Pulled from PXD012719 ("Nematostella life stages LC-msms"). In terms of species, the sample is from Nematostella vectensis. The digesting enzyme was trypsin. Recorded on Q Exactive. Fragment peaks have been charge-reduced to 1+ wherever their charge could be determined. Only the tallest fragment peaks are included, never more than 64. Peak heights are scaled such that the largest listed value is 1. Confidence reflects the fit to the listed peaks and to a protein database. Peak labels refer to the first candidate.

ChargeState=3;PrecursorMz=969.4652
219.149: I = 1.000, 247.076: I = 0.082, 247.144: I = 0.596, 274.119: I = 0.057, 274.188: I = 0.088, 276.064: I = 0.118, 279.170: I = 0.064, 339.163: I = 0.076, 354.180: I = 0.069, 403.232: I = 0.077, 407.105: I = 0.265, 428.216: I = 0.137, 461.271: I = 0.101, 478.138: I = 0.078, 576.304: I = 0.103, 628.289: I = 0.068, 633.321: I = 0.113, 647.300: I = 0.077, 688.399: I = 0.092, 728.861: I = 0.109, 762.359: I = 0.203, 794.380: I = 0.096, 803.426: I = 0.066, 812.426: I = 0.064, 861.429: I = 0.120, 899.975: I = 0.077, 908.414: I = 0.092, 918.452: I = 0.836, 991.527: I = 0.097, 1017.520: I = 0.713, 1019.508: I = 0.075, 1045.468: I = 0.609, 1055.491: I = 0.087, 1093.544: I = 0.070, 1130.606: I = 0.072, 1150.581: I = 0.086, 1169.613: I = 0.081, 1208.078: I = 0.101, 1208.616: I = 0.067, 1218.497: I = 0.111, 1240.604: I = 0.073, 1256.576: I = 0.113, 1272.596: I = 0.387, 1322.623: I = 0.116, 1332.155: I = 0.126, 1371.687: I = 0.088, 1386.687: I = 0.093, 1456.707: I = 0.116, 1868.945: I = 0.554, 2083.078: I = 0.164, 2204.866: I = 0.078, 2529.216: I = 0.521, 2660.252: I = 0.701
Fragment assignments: a2 = 219.15, int MD = 247.08, b2 = 247.14, y2 = 274.19, y3 = 403.23, y10-NH3++ = 628.29, y5 = 647.30, y12++ = 728.86, y6 = 794.38, y7 = 908.41, y17++ = 991.53, y8 = 1045.47, y10 = 1272.60, y12 = 1456.71, y16 = 1868.95, y18 = 2083.08, y22 = 2529.22, y23 = 2660.25
Interpretation: FVMDDDTTLADLLALNLHNFEDEVR
Confidence: 99%
Modified residues: none | Calculated monoisotopic mass: 2905.3804 Da | Precursor error: -2.3 ppm | Bonds covered: 13 of 24 | Protein: AAA+ ATPase domain-containing protein (NEMVEDRAFT_v1g159788, A7RKK0) | Organism: Nematostella vectensis | Observed mass: 2905.374 Da